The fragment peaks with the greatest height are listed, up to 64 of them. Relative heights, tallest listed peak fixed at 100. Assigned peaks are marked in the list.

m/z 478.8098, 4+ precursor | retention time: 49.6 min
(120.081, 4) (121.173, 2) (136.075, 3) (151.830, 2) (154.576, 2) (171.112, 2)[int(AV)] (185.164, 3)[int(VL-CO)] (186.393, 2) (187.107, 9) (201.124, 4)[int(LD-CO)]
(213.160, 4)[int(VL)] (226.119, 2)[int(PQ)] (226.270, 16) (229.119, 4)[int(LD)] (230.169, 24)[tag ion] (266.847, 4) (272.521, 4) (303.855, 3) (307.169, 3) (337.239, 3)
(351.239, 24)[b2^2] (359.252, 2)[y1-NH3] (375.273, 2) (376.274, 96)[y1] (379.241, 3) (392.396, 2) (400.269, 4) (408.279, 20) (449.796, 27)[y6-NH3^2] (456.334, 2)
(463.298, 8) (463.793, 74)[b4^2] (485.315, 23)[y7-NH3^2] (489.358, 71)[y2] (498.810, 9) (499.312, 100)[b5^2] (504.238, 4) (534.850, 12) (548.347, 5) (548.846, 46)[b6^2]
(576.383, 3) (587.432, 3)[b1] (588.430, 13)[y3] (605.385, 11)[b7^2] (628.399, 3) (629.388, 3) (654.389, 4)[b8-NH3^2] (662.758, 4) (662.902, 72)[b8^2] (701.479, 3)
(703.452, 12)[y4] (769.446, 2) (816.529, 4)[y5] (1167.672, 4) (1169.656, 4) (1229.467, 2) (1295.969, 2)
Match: [TMT6plex]-K[TMT6plex]NPQAVLDVLK[TMT6plex]
How sure: 99%
Mods: a TMT 6/10/11-plex tag on the N-terminus, a TMT 6/10/11-plex tag on K1 and a TMT 6/10/11-plex tag on K11; Monoisotopic mass: 1911.2126 Da; Bond coverage: 9 of 10; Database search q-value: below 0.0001; Measured neutral mass: 1911.210 Da

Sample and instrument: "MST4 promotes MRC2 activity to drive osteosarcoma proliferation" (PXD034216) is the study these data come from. Derived from Homo sapiens. Sample conditions: strain: SaOS-2; material: osteosarcoma cells; tmt mix: MST4 overexpression and empty vector control, three replicates each. Proteins were cut into peptides with trypsin. The instrument in this experiment was Orbitrap Fusion; ions were fragmented by HCD.